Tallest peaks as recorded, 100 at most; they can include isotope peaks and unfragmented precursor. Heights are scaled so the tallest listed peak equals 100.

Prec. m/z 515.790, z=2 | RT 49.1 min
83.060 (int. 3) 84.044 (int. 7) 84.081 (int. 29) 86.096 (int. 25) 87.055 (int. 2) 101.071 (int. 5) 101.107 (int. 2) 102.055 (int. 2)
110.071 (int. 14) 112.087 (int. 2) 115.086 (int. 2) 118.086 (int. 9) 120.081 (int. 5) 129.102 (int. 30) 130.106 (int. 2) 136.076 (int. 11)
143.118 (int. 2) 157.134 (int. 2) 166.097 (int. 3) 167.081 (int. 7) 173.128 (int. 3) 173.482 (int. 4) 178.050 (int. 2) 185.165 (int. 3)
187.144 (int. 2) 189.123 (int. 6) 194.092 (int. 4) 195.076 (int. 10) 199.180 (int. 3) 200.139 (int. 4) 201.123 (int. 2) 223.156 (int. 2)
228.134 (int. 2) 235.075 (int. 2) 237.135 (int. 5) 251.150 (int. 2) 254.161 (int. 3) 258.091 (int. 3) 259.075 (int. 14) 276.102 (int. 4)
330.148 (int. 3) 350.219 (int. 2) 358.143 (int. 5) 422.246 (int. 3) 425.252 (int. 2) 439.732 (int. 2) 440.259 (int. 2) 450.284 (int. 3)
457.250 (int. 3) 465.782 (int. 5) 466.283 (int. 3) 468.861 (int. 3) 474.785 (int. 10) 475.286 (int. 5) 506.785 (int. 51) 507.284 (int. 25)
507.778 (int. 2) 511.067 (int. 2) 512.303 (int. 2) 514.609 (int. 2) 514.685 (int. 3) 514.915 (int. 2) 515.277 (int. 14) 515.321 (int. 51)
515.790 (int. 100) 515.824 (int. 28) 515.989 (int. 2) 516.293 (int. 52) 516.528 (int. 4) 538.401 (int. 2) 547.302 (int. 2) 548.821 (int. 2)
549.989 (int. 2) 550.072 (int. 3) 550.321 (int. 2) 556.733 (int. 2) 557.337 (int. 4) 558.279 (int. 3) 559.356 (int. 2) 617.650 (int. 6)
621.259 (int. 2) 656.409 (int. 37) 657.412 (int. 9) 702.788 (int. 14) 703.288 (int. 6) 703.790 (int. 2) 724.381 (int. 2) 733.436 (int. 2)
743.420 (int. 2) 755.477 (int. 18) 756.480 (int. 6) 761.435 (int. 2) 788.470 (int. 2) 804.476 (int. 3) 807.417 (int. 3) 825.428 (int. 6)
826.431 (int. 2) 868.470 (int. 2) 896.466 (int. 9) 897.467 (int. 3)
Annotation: y1+ +V = 118.09, y2+ +A = 189.12, y5+ +RLT = 559.36, y6+ +P = 656.41, y7+ +V = 755.48, b2+ +QM[+15.9949] = 276.10, b8++ = 457.25, b2-H2O+ = 258.09, b2-NH3+ = 259.08, b3-NH3+ = 358.14, b6-NH3+ = 724.38, b7-NH3+ = 825.43, b8-NH3+ = 896.47, a1+ = 101.07, prec-H2O++ = 506.79, prec++ = 515.79, imm. Q-NH3 = 84.04, imm. L/I = 86.10, imm. R-NH3 = 112.09, prec-H2O++ M+1 = 507.28, prec++ M+1 = 516.29, y6+ M+1 = 657.41, y7+ M+1 = 756.48, b7-NH3+ M+1 = 826.43, b8-NH3+ M+1 = 897.47
Assignment: QM[+15.9949]VPRLTAV (99%)
Theoretical neutral mass: 1029.5641 Da; Bonds covered: 5 of 8; Protein's organism: Homo sapiens

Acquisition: Taxon: Homo sapiens. Sample details: run type: fraction series; strain: SK-N-MC expressing HLA-A*02:01; material: cells; health: Ewing sarcoma; treatment: interferon gamma; dose: 100 IU/mL; time: 24 h; extract: HLA class I peptides (bb7.2 immunoprecipitation); fraction: 9. The peptides were measured without protease digestion. Fragmentation was carried out by HCD, with Orbitrap Fusion as the instrument.